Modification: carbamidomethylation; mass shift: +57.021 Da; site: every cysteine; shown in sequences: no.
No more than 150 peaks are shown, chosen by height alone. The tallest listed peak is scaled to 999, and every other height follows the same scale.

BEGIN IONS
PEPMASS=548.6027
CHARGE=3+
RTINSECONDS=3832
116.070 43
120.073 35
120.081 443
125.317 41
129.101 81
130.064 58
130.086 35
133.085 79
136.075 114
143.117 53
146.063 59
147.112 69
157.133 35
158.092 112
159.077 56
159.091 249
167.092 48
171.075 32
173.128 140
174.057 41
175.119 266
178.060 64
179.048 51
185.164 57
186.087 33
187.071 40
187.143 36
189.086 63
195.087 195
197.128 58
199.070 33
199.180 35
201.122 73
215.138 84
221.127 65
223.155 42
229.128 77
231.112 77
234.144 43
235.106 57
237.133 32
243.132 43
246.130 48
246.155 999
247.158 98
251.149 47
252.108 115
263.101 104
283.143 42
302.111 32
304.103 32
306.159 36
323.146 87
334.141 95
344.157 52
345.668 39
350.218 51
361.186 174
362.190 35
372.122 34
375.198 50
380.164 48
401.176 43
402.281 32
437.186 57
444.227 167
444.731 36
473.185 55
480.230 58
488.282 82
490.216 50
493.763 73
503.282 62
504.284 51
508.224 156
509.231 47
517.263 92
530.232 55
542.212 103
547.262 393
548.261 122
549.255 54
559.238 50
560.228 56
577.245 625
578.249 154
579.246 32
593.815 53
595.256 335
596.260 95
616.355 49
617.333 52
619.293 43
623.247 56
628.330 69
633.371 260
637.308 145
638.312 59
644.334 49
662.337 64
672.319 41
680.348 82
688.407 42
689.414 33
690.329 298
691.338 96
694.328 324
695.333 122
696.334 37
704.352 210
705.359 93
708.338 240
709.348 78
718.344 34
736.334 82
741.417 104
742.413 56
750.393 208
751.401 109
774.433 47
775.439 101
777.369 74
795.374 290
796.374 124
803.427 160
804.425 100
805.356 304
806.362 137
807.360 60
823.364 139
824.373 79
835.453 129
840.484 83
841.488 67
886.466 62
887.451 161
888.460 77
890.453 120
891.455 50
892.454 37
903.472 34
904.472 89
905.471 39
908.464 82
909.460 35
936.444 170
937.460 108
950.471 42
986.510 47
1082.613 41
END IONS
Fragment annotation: 120.081 [imm F], 158.092 [y1-NH3], 159.077 [internal AS], 159.091 [imm W], 167.092 [a2], 173.128 [internal SI-CO], 175.119 [y1], 186.087 [internal GAG], 187.071 [internal DA], 195.087 [b2], 201.122 [internal SI], 215.138 [internal LT(+27.99)-CO], 229.128 [y2-NH3], 243.132 [internal LT(+27.99)], 246.155 [y2], 247.158 [y2 iso1], 252.108 [b3], 302.111 [internal WD], 323.146 [b4], 344.157 [y3-NH3], 345.668 [b9-H2O^2], 361.186 [y3], 362.190 [y3 iso1], 380.164 [b5], 437.186 [b6], 480.230 [a7], 490.216 [b7-H2O], 503.282 [internal ILT(+27.99)F], 508.224 [b7], 509.231 [b7 iso1], 530.232 [y4-NH3], 577.245 [b8-H2O], 578.249 [b8-H2O iso1], 595.256 [b8], 596.260 [b8 iso1], 680.348 [a9], 690.329 [b9-H2O], 691.338 [b9-H2O iso1], 694.328 [y5], 695.333 [y5 iso1], 696.334 [y5 iso2], 708.338 [b9], 709.348 [b9 iso1], 805.356 [y6-H2O], 806.362 [y6-H2O iso1], 807.360 [y6-H2O iso2], 823.364 [y6], 824.373 [y6 iso1], 936.444 [y7], 950.471 [b11]
Possible identities:
* GHGAGGASILT(+27.99)FWDAR: probable
Mods: formylation on T11
Molecular formula: C73H106N22O22
Calculated monoisotopic mass: 1642.7852 Da
Matched intensity: 50%
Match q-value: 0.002
Order not fixed by the main ion series: G1-H2, F12-W13

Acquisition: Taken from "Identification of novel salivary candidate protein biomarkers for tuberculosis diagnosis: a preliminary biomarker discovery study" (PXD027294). Sample: Homo sapiens. Sample conditions: material: saliva. The peptides result from digestion with trypsin. Acquisition: HCD on Q Exactive.